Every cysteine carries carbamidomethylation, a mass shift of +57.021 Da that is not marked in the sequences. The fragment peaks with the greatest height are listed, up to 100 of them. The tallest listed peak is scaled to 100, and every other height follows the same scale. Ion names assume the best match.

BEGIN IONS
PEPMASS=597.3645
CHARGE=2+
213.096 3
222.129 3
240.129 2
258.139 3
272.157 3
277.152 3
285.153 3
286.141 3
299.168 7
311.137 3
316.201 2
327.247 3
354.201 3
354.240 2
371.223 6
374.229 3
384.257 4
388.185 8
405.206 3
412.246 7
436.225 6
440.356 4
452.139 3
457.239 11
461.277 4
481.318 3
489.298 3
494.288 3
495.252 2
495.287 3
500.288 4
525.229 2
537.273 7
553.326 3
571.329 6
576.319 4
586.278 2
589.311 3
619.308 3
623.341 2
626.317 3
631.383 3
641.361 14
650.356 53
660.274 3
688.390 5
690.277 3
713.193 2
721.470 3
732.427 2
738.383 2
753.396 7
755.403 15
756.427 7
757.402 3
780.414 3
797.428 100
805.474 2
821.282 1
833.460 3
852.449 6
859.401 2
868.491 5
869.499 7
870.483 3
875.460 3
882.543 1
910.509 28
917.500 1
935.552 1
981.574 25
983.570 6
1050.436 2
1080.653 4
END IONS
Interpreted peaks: 457.24 = y3 +YFK, 641.36 = y5 +AL, 755.40 = y6 +N, 868.49 = y7 +I, 981.57 = y8 +L, 1080.65 = y9 +V, 277.15 = y2-NH3, 738.38 = y6-NH3, 882.54 = b8-H2O
Leading candidate: LVLINALYFK [99%]
Elemental formula: C60H96N12O13 | Mass error: -6.3 ppm | Explained intensity: 17% | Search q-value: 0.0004 | Precursor neutral mass: 1192.714 Da | Stretches of unproven order: A6-L7, Y8-K10

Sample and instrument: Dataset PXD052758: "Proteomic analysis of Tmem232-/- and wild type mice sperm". Sample species: Mus musculus. Experimental condition: material: sperm from caudal epididymis; time: 8 weeks old; multiplexed genotypes: Tmem232 knockout and wild type. The sample was digested using trypsin. Instrument: timsTOF Pro. Note that fragments of known charge are reported as if singly charged.